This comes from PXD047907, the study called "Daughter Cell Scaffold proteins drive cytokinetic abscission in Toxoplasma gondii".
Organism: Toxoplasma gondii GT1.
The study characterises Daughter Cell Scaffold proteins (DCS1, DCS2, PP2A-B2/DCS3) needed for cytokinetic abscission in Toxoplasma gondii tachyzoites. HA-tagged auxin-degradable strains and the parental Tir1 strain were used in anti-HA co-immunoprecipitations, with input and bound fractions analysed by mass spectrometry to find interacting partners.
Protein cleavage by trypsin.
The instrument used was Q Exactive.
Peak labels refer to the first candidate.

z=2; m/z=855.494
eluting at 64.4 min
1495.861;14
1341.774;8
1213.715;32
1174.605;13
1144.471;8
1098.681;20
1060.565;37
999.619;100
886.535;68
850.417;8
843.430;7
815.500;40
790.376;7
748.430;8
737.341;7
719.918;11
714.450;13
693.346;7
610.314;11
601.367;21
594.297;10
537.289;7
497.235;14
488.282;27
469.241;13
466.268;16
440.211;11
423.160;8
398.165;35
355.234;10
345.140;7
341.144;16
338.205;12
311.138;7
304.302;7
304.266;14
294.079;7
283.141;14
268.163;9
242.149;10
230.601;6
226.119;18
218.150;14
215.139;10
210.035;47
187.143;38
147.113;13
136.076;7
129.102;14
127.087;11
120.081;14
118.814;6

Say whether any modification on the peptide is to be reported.
Modifications to report: none.

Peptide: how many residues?
The peptide is 16 residues long.

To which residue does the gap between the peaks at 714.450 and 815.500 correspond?
Here the gap is 101.050, a match for threonine (T) with its residue mass of 101.048.

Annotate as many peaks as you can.
ion	m/z
y1-H2O	129.10
y1	147.11
a2	187.14
b2	215.14
int. PQ	226.12
int. GPQ	283.14
int. PQD	341.14
int. GPQD	398.17
int. PQDV	440.21
y4	488.28
y5	601.37
y6	714.45
y13 2+	719.92
y14 2+	748.43
y7	815.50
y8	886.54
y9	999.62
y10	1098.68
y11	1213.72
y12	1341.77

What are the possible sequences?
{"TIGPQDVLATLLNNLK": "99%"}

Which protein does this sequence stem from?
Putative U2 small nuclear ribonucleoprotein family protein (TGGT1_205010, S7UUF2), residues 1169 to 1184.

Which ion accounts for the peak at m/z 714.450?
m/z 714.450 is labelled y6, which refers to the last 6 residues (LLNNLK), charge 1+.

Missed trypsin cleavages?
None present.

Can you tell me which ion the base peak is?
m/z 999.619: y9, the last 9 residues (LATLLNNLK), charge 1+.